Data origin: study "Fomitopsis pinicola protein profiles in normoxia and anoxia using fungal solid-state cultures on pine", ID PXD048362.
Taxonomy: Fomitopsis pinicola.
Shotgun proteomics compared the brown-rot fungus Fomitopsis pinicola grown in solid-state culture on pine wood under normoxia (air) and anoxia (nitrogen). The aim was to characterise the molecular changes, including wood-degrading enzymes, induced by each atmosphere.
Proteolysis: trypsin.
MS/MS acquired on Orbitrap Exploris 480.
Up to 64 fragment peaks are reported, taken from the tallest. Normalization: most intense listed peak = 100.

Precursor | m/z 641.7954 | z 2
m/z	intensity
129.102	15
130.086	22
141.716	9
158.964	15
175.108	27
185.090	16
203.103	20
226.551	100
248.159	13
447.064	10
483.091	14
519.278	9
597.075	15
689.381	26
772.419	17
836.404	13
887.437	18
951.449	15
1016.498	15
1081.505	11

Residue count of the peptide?
Peptide length = 12 residues.

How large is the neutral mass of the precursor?
It comes to 1281.576 Da, via (m/z − 1.00728) × 2.

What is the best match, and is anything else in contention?
TTEDM[+15.9949]GLEAATK
Estimated confidence: 99%
Other candidates: none in contention

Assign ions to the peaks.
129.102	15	y1-H2O
130.086	22	y1-NH3
141.716	9	?
158.964	15	?
175.108	27	a2
185.090	16	b2-H2O
203.103	20	b2
226.551	100	?
248.159	13	y2
447.064	10	?
483.091	14	?
519.278	9	y5
597.075	15	?
689.381	26	y7
772.419	17	y8-CH4SO
836.404	13	y8
887.437	18	?
951.449	15	y9
1016.498	15	?
1081.505	11	?

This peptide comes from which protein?
Thiolase-like protein (DAEQUDRAFT_693803, A0A165P105, Daedalea quercina), residues 26 to 37; it is shared, with other genes numbering 1.

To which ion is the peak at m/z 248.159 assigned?
What appears at m/z 248.159 is y2, namely the last 2 residues (TK), charge 1+.

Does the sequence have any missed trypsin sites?
Zero missed sites.